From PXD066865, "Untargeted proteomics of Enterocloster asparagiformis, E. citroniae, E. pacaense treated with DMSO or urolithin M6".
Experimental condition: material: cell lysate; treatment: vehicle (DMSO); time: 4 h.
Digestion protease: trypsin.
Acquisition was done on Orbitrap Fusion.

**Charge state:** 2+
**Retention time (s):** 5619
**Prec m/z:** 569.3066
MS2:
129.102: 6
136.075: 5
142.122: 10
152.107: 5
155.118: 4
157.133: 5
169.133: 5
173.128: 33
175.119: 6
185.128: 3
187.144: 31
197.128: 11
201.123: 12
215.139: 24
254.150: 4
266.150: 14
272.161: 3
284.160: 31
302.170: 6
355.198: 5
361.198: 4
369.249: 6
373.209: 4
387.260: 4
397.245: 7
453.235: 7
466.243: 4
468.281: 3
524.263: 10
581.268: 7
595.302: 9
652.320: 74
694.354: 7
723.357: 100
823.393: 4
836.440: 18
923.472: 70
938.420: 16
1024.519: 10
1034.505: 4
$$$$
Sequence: LTSIAGAYWR
Est. probability: 99%
Monoisotopic mass: 1136.5978 Da | Explained intensity: 75% | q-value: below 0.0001 | Precursor neutral mass: 1136.599 Da | Residues the ladder does not order: none
Identified fragments:
- immonium Y, 136.075
- IA-CO internal, 157.133
- y1, 175.119
- IA internal, 185.128
- a2, 187.144
- b2-H2O, 197.128
- b2, 215.139
- SIA-H2O internal, 254.150
- SIA internal, 272.161
- b3-H2O, 284.160
- b3, 302.170
- y2, 361.198
- TSIA internal, 373.209
- b4-H2O, 397.245
- y8-H2O++, 453.235
- b5-H2O, 468.281
- y3, 524.263
- y4, 595.302
- y5, 652.320
- y6, 723.357
- y7, 836.440
- y8, 923.472
- y9, 1024.519
Probably mixed in: SLDELDSFGR (2+, m/z 569.77): b2 201.123, y4 466.243, y5 581.268, y6 694.354, y7 823.393, y8 938.420